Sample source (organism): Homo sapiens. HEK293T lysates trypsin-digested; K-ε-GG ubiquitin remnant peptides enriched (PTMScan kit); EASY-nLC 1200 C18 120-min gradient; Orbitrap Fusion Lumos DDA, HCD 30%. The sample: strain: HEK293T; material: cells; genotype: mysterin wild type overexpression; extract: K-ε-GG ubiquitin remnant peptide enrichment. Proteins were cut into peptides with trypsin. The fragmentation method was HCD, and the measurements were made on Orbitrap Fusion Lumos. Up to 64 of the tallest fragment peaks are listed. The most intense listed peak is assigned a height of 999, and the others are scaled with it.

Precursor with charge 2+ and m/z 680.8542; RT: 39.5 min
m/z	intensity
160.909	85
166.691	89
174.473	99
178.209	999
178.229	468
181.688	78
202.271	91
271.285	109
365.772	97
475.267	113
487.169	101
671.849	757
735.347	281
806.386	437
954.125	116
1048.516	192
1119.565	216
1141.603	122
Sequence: QIAK(gg)AMEATGAR [probable, 90%]
PTMs: a diglycine remnant of ubiquitin on K4
Error: +0.7 ppm
Explained intensity: 45%
Bonds covered: 5 of 11
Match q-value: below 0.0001
Protein: Probable E3 ubiquitin-protein ligase HERC1 (HERC1, Q15751)
Position in protein: 2766-2777
Taxon: Homo sapiens
Observed mass: 1359.694 Da
Order not fixed by the main ion series: Q1-I2, M6-E7, A8-R12
Fragment assignments:
475.267: y_5
671.849: precursor-H2O++
735.347: y_7
806.386: y_8
1048.516: y_9
1119.565: y_10